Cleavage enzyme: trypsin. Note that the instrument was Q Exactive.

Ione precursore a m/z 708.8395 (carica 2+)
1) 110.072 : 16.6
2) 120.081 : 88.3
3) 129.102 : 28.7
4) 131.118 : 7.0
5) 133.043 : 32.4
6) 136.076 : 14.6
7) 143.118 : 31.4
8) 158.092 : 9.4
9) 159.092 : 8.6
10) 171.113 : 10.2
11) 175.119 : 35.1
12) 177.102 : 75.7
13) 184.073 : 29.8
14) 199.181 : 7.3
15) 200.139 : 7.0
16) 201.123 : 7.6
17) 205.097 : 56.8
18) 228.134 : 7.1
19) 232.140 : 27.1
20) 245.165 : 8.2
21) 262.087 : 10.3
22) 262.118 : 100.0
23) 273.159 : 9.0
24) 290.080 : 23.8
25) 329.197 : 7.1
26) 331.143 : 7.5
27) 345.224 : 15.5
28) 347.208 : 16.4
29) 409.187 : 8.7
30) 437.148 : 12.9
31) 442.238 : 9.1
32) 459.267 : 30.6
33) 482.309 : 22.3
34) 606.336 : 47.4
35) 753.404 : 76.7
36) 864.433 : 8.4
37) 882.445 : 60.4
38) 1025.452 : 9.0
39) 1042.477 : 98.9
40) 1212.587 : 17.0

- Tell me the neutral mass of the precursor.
  Applying (m/z − 1.00728) × 2 yields 1415.664 Da.

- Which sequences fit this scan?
  1) GFGLC[+57.0215]EFFNLGR: 99%

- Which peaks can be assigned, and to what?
  262.12  b3
1042.48  y8
120.08  imm(F)
753.40  y6
177.10  a2
882.45  y7
205.10  b2
606.34  y5
175.12  y1
133.04  imm(C(cam))
143.12  internal GL-28
459.27  y4
232.14  y2
290.08  internal C[+57.0215]E
1212.59  y10
345.22  y3
437.15  internal C[+57.0215]EF
262.09  internal C[+57.0215]E-28
171.11  internal GL
158.09  y1-17
442.24  y4-17
1025.45  y8-17
409.19  internal FFN
864.43  y7-18
331.14  internal GLC[+57.0215]
228.13  internal NL
200.14  internal NL-28